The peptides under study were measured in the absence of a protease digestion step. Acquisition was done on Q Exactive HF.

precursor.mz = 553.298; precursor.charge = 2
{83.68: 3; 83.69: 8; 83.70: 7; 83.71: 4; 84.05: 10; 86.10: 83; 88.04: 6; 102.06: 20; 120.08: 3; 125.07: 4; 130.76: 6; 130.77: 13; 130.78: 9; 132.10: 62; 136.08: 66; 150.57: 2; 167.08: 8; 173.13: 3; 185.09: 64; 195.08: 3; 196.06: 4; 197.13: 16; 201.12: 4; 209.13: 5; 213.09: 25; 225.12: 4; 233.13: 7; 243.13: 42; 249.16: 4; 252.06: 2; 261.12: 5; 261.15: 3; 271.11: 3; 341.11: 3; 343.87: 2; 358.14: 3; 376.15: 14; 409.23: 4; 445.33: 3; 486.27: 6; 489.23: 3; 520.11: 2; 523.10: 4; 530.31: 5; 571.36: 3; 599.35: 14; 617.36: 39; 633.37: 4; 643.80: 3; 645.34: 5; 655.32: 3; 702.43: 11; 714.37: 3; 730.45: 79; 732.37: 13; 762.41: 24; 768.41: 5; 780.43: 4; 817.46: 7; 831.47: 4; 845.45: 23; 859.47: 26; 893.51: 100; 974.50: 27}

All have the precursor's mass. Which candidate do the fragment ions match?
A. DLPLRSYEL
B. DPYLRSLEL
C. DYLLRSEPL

Final answer: B, DPYLRSLEL. Matches (b and y ions) = 5 for A, 12 for B and 2 for C.

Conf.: 0.99
Marked peaks: 132.10 -> y1+, 261.15 -> y2+, 617.36 -> y5+, 730.45 -> y6+, 893.51 -> y7+, 213.09 -> b2+, 376.15 -> b3+, 489.23 -> b4+, 645.34 -> b5+, 732.37 -> b6+, 845.45 -> b7+, 974.50 -> b8+, 243.13 -> y2-H2O+, 599.35 -> y5-H2O+, 195.08 -> b2-H2O+, 358.14 -> b3-H2O+, 88.04 -> a1+, 185.09 -> a2+, 817.46 -> a7+, 173.13 -> int(SL-CO), 201.12 -> int(SL), 233.13 -> int(PY-CO), 261.12 -> int(PY), 486.27 -> int(RSLE), 530.31 -> int(PYLR), 84.05 -> imm E-H2O, 86.10 -> imm L/I, 102.06 -> imm E, 136.08 -> imm Y